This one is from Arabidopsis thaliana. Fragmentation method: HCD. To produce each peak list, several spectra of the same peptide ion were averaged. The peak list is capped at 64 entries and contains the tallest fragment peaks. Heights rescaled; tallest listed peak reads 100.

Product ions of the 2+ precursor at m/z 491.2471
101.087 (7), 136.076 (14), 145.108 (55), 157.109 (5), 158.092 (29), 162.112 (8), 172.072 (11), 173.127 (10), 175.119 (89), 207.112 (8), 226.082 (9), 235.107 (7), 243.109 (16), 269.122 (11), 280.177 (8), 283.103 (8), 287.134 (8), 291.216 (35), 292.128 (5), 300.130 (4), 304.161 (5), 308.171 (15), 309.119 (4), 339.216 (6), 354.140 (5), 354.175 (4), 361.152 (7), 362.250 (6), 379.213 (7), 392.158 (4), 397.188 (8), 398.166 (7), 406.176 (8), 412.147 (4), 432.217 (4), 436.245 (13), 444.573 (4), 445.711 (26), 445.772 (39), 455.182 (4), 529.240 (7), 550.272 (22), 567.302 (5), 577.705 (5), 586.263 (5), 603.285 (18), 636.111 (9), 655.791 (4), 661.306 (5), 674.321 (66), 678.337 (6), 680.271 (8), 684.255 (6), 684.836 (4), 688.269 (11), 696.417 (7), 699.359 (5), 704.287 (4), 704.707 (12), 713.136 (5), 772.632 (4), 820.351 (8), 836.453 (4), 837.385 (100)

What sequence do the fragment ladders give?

For the precursor at m/z 491.2471 in charge state 2+, the neutral mass is 980.480 Da.

y fragments, read from the C-terminus, starting with one water and one proton (19.018):
y1 175.119: +156.101 = R
y2 304.161: +129.042 = E
y3 432.217: +128.056 = Q
y5 603.285: +171.068 = possibly G + N (order not shown)
y6 674.321: +71.036 = A
Last y ion to whole peptide (MH+): 307.17 = Y with the terminal +144.10

The b ions, taken from the N-terminus, build up from a proton (1.007):
b1 308.171: +307.164 = Y with the terminal +144.10
b2 379.213: +71.042 = A
b4 550.272: +171.059 = possibly G + N (order not shown)
b5 678.337: +128.065 = Q
From the final b ion to the whole peptide (MH+ minus water): 285.14 = possibly E + R, or V + W (order not shown)

From these steps alone: [+144.1021]-YA[171.059]QER.

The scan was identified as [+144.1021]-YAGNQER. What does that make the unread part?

171.059: GN, 171.064 by calculation
Calculated mass 980.480 Da; observed 980.480 Da.

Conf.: 99%
Assigned peaks: 136.076 = imm. Y; 145.108 = cleaved tag; 157.109 = y1-H2O+; 158.092 = y1-NH3+; 175.119 = y1+; 243.109 = internal-AGN; 280.177 = a1+; 287.134 = y2-NH3+; 300.130 = internal-GNQ; 304.161 = y2+; 308.171 = b1+; 379.213 = b2+; 432.217 = y3+; 529.240 = y4-NH3+; 550.272 = b4+; 586.263 = y5-NH3+; 603.285 = y5+; 661.306 = b5-NH3+; 674.321 = y6+; 678.337 = b5+